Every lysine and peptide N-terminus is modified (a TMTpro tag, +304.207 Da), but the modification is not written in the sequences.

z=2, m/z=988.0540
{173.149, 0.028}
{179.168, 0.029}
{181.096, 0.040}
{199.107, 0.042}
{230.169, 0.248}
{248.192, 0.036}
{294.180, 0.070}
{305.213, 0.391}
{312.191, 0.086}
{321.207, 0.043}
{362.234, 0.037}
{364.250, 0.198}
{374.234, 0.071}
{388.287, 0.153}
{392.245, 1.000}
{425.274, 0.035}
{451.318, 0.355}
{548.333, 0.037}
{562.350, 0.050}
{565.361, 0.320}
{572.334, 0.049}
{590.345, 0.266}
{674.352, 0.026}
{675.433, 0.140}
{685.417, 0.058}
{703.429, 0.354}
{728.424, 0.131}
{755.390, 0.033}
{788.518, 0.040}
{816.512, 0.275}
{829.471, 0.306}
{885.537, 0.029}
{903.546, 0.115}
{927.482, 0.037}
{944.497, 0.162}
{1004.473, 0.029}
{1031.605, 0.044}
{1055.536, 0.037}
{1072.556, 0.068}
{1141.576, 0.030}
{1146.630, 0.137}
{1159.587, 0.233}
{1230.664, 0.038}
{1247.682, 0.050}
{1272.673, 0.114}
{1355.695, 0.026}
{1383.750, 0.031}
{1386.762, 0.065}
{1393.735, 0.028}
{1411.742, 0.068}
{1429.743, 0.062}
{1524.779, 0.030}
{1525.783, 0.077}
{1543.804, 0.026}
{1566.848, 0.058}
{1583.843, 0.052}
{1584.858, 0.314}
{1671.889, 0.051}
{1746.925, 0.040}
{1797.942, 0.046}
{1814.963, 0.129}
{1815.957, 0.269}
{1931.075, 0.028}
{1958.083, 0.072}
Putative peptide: SPTLLSQDTYNK 0.99
Formula: C75[13C]14H145N17[15N]4O28
Calculated monoisotopic mass: 1974.0919 Da
Mass error: +0.8 ppm
Intensity explained: 71%
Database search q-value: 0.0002
Measured neutral mass: 1974.093 Da
Stretches of unproven order: P2-T3
Ion assignments:
| m/z | ion |
|---|---|
| 181.096 | int(PT-H2O) |
| 199.107 | int(PT) |
| 294.180 | int(PTL-H2O) |
| 305.213 | tag ion |
| 312.191 | int(PTL) |
| 364.250 | a(1) |
| 392.245 | b(1) |
| 425.274 | int(PTLL) |
| 451.318 | y(1) |
| 548.333 | y(2)-NH3 |
| 562.350 | a(3) |
| 565.361 | y(2) |
| 572.334 | b(3)-H2O |
| 590.345 | b(3) |
| 675.433 | a(4) |
| 685.417 | b(4)-H2O |
| 703.429 | b(4) |
| 728.424 | y(3) |
| 788.518 | a(5) |
| 816.512 | b(5) |
| 829.471 | y(4) |
| 885.537 | b(6)-H2O |
| 903.546 | b(6) |
| 944.497 | y(5) |
| 1031.605 | b(7) |
| 1055.536 | y(6)-NH3 |
| 1072.556 | y(6) |
| 1141.576 | y(7)-H2O |
| 1146.630 | b(8) |
| 1159.587 | y(7) |
| 1247.682 | b(9) |
| 1272.673 | y(8) |
| 1524.779 | b(11) |
| 1583.843 | y(11) |

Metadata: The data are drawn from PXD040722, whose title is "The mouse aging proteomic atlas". Organism: Mus musculus. Sample conditions: strain: C57BL/6J; genotype: wild type; mixed in run: ages 6, 15, 24 and 30 months. For digestion, trypsin was used. The measurements were made on Orbitrap Fusion Lumos.